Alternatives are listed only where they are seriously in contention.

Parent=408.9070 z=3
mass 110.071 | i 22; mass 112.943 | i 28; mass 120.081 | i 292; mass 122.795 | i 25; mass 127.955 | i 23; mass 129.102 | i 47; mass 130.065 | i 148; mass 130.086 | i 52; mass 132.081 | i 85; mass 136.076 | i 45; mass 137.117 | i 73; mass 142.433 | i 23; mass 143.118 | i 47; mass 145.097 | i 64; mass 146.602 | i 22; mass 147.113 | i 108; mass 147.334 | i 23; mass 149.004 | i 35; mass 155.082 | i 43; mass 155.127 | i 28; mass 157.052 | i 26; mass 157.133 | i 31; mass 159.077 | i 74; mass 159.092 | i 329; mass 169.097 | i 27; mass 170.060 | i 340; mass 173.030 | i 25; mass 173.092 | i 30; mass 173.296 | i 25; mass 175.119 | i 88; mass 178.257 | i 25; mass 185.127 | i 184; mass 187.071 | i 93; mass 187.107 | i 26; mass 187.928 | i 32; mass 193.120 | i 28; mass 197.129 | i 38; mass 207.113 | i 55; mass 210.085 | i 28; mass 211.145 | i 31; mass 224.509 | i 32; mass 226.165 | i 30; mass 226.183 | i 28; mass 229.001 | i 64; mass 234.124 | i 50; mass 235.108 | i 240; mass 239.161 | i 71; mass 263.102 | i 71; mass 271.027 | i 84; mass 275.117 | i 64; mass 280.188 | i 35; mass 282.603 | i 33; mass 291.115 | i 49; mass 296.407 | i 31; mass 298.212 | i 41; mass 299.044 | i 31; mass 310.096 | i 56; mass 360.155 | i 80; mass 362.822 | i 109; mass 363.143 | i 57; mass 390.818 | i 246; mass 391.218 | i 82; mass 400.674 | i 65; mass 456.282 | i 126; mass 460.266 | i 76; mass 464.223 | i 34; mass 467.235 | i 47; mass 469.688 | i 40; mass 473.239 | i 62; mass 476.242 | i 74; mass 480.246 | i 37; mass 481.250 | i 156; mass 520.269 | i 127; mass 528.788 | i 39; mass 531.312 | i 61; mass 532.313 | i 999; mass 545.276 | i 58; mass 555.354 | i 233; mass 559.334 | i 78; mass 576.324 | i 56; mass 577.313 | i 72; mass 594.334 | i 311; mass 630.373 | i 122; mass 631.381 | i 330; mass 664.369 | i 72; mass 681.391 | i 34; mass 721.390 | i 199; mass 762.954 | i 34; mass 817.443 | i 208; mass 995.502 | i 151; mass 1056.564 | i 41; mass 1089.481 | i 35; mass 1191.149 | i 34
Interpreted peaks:
185.127: y1+ +R[+10.0083]
298.212: y2+ +L
532.313: y4+ +SF
631.381: y5+ +V
481.250: b4+
594.334: b5+ +L
464.223: b4-NH3+
576.324: b5-H2O+
577.313: b5-NH3+
120.081: Imm-F
Plausible peptides: {"K[+8.0142]TDQLVSFLR[+10.0083]": "99%"}
Mods: a heavy SILAC label on K1 and a heavy SILAC label on R10 | Formula: C42[13C]12H91N9[15N]6O16 | Precursor mass error: -0.1 ppm | Matched intensity: 30% | Bonds covered: 5 of 9 | Source protein: Serine/threonine-protein phosphatase 6 regulatory subunit 1 (PPP6R1, Q9UPN7) | Position in protein: 135-144 | Order not fixed by the main ion series: K1-Q4, S7-F8

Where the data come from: The biological source of the sample is Homo sapiens. Recorded for this sample: strain: Jurkat T cells with heavy-labelled Raji B cells; material: PD-1-OST affinity-purified complexes from cell lysate; extract: Strep-Tactin affinity purification. enzyme=trypsin. The data come from Orbitrap Fusion Lumos. Charge deconvolution was applied to those fragments whose charge was readable.